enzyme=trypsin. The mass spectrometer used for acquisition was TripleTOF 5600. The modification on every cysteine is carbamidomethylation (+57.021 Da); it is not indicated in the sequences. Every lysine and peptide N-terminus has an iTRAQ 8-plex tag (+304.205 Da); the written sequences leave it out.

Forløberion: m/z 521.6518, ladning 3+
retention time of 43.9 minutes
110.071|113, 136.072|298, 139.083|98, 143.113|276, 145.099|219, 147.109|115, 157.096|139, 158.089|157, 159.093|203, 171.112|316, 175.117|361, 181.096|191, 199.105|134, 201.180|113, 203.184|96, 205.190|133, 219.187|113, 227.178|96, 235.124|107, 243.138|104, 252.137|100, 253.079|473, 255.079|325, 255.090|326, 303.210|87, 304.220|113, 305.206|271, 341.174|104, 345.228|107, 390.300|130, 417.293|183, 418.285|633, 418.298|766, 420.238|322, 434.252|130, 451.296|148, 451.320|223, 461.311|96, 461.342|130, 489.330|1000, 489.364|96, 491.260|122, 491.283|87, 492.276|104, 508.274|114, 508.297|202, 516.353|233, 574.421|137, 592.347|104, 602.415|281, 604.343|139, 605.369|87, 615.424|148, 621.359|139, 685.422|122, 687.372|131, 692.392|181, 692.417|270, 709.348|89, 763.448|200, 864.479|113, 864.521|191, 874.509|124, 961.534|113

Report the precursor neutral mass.
That works out to 1561.934 Da: (m/z − 1.00728) × 3.

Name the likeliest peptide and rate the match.
LALPTAALYGLR, 0.90

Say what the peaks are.
y1 +R (175.117), y3 +GL (345.228), y4 +Y (508.297), y6 +AL (692.417), y7 +A (763.448), y8 +T (864.479), y9 +P (961.534), b1 +L (418.298), b2 +A (489.330), b3 +L (602.415), y1-NH3 (158.089), y4-NH3 (491.260), y5-NH3 (604.343), a1 (390.300), a2 (461.342), a3 (574.421)

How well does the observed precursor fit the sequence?
Calculated m/z 521.6572 implies an error of -10.4 ppm.

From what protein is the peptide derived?
Tensin 2 (TNS2, A0ABI8AMF4), residues 812 to 823.

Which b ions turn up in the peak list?
b1, b2 and b3.

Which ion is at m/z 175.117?
You are looking at y1 at m/z 175.117, which corresponds to the last residue (R), charge 1+.